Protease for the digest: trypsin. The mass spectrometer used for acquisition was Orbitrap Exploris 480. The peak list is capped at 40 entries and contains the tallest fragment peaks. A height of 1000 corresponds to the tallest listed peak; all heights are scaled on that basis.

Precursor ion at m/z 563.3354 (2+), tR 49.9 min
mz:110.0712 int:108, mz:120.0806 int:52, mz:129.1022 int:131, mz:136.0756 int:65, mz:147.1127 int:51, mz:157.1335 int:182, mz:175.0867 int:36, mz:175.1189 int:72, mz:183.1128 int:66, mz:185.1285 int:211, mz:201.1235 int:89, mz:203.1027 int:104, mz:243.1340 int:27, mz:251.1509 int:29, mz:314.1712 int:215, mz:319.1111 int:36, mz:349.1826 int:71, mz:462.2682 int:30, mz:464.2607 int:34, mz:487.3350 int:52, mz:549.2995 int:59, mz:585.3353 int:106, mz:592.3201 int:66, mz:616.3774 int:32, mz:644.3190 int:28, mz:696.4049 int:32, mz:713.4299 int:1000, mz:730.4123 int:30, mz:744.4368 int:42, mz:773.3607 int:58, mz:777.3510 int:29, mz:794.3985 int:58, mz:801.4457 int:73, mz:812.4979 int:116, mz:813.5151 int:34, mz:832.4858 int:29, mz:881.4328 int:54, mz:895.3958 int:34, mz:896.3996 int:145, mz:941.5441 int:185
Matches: {"ALEVPEAIRK": 0.99}
Chemical formula: C50H88N14O15; Monoisotopic mass: 1124.6554 Da; Precursor mass error: +0.8 ppm; Matched intensity: 59%; Backbone bonds with an ion: 6 of 9; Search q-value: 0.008; Precursor neutral mass: 1124.656 Da; Order taken from the database: A1-L2, A7-R9
Assignments: 147.1127 = y1, 487.3350 = y4, 616.3774 = y5, 713.4299 = y6, 812.4979 = y7, 941.5441 = y8, 185.1285 = b2, 314.1712 = b3, 129.1022 = y1-18, 696.4049 = y6-17, 462.2682 = y8-18^2, 157.1335 = a2, 243.1340 = int. LE